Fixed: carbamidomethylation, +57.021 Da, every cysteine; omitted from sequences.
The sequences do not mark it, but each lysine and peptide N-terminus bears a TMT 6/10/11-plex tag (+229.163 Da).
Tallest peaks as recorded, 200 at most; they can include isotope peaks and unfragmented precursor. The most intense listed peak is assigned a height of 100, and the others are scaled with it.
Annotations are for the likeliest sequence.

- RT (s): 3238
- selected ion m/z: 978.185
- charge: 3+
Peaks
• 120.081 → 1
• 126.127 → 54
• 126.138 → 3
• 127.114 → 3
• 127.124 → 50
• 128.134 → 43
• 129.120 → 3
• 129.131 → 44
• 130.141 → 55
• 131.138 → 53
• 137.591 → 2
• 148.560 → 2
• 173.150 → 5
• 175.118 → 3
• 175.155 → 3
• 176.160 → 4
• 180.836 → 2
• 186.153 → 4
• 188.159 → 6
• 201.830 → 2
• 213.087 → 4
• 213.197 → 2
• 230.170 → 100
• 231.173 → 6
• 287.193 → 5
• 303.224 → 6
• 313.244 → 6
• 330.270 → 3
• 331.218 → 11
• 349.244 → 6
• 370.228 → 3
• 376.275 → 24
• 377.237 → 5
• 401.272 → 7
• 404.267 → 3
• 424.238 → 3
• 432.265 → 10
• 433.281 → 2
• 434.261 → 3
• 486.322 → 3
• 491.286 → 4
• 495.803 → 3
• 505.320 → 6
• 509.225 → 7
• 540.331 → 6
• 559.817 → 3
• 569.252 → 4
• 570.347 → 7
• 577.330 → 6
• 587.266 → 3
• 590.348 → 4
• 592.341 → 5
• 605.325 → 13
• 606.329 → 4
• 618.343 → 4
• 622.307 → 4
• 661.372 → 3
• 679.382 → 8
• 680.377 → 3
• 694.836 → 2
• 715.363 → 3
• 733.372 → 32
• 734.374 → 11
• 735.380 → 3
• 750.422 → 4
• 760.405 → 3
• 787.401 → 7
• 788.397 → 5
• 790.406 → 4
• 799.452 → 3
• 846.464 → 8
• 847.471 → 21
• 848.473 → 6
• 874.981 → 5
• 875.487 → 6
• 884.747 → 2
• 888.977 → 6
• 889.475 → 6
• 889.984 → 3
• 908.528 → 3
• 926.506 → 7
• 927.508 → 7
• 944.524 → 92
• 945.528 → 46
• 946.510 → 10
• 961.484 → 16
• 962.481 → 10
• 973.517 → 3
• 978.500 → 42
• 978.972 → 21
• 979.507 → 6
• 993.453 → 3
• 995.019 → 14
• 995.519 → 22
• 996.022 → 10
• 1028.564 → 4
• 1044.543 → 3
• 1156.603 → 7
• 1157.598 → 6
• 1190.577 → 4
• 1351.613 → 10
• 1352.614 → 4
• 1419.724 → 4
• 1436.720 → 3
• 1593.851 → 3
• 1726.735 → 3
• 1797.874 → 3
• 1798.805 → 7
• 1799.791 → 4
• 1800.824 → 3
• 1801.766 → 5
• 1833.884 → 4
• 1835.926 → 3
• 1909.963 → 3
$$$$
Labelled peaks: intact tag (230.170), y7 (944.524), reporter ion (130.141), reporter ion (126.127), reporter ion (131.138), reporter ion (127.124), y7 iso1 (945.528), reporter ion (129.131), reporter ion (128.134), b4 (733.372), y1 (376.275), b13 2+ iso1 (995.519), y6 (847.471), b6 (961.484), b13 2+ (995.019), b1 (331.218), b4 iso1 (734.374), b13 2+ iso2 (996.022), b2 (432.265), b6 iso1 (962.481), y4 (679.382), b5 (846.464), y7-NH3 (927.508), y7-H2O (926.506), KPD internal (570.347), y9 (1156.603), a1 (303.224), y2 (505.320), b11 2+ iso1 (889.475), b11 2+ (888.977), intact tag iso1 (231.173), y6 iso1 (848.473), y9 iso1 (1157.598), b8 (1190.577), a3 (590.348), b3 (618.343), PPASSE internal (569.252), PD internal (213.087), y5 (750.422), b11 2+ iso2 (889.984), QK internal (486.322), b4 iso2 (735.380), b4-H2O (715.363), y4-H2O (661.372), y6 2+ (424.238), a2 (404.267)
Candidate sequences:
- TTWDIDTQTQKPDPPASSEK: 0.99
Chemical formula: C120[13C]12H209N28[15N]3O43
Backbone bonds with an ion: 14 of 19
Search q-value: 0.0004
Source protein: Phostensin (Ppp1r18, Q8BQ30)
Location: 326-345
Species: Mus musculus
Residues whose order the peaks leave open: T7-Q8, T9-K11, P12-D13

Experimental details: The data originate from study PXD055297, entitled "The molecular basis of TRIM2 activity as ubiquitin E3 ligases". The study's record names Homo sapiens and Mus musculus. Proteins were digested with trypsin. How were the ions fragmented? By HCD.